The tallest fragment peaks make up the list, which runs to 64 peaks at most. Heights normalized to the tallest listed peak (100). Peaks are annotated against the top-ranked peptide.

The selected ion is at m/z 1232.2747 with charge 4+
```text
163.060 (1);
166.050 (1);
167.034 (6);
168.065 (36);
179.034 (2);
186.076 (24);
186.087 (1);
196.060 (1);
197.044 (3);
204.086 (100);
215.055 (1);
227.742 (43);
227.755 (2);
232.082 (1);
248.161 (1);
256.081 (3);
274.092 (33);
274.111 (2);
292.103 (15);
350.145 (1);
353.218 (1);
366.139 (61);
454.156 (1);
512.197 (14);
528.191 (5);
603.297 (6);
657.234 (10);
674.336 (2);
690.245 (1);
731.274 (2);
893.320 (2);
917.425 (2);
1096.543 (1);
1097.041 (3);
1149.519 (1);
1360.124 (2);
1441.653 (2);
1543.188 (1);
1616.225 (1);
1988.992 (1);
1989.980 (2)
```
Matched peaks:
y2 248.161
y5 603.297
y6 674.336
y8 917.425
y10 1149.519
b4-H2O 353.218
oxonium HexNAc-2H2O 168.065
oxonium HexNAc-H2O 186.076
oxonium HexNAc 204.086
oxonium NeuAc-H2O 274.092
oxonium NeuAc 292.103
oxonium HexHexNAc 366.139
oxonium HexHexNAcFuc 512.197
oxonium Hex2HexNAc 528.191
oxonium HexHexNAcNeuAc 657.234
Y1++ 1096.543
Y4++ 1360.124
Y0 1988.992
Y1++ 13C 1097.041
Y0 13C 1989.980
Sequence: AVISLLNETMNEAPEETK plus an N-glycan near 2936 Da; its composition is open, taking the precursor as the M+1 isotope peak
Reliability: strong
Runners-up: none in contention
Neutral mass: 4925.070 Da

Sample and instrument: Protease for the digest: trypsin. The peptide ions were fragmented by HCD.